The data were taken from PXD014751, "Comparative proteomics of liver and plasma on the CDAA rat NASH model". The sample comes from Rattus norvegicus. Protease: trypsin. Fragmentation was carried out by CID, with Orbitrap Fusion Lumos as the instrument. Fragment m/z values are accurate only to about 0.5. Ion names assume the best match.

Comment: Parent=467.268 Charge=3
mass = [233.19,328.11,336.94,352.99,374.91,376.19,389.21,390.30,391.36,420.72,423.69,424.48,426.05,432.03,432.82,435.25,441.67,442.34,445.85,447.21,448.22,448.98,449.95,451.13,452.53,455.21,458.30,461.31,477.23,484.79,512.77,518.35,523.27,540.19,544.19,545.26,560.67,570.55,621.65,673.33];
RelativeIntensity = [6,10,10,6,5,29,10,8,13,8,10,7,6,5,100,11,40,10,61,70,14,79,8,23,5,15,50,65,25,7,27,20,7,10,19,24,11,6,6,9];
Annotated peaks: {"b6-H2O++": 432.82, "y2": 447.21, "precursor-H2O+++": 461.31, "b6++": 441.67, "y1": 376.19, "b8++": 512.77, "b7++": 477.23, "y3": 518.35, "y2 13C": 448.22, "b5++": 391.36, "b3": 523.27, "y5++": 374.91}
Possible sequences: {"(+229.16)-HGVEETAAK(+229.16)": 0.99}
PTMs: a TMT 6/10/11-plex tag on the N-terminus and a TMT 6/10/11-plex tag on K9
Molecular formula: C55[13C]8H104N14[15N]2O19
Monoisotopic mass: 1398.7873 Da
Explained intensity: 49%
Bonds covered: 6 of 8
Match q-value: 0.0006
Species: Rattus norvegicus
Residues whose order the peaks leave open: H1-V3